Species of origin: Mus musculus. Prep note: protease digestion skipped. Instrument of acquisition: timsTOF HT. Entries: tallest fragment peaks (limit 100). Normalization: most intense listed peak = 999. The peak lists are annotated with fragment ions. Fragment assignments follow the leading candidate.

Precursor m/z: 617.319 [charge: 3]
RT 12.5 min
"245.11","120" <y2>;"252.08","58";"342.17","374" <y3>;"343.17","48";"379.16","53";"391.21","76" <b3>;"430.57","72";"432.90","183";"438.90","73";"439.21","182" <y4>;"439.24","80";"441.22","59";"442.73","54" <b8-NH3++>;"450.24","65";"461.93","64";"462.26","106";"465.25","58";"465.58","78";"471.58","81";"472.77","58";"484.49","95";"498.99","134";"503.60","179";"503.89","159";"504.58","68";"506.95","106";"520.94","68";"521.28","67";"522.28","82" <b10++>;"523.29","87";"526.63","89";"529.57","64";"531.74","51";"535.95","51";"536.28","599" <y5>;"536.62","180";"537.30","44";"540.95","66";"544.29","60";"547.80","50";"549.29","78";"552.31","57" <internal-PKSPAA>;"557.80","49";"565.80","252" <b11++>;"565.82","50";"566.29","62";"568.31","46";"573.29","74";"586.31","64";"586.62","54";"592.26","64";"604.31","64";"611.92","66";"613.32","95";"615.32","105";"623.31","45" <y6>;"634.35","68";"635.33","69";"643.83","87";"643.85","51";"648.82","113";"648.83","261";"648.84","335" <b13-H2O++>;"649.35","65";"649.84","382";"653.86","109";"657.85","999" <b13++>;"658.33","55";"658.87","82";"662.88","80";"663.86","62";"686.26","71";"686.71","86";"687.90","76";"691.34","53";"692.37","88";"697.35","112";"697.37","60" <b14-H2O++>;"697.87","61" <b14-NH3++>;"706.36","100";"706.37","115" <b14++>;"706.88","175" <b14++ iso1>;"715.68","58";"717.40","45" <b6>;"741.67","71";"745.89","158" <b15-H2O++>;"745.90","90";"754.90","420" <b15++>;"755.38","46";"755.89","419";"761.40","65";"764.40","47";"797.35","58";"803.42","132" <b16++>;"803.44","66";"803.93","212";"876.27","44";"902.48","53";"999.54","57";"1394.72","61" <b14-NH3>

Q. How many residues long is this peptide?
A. It contains 18 residues.

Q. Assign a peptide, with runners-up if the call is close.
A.
* AYRTPKSPAASPSPPPPE 0.99

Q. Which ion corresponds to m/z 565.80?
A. m/z 565.80 is labelled b11++, which refers to the first 11 residues (AYRTPKSPAAS), charge 2+.

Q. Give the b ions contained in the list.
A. b3, b6, b10, b11, b13, b14, b15 and b16.

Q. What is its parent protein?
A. Phosphatidylcholine-sterol acyltransferase (Lcat, P16301), residues 421 to 438.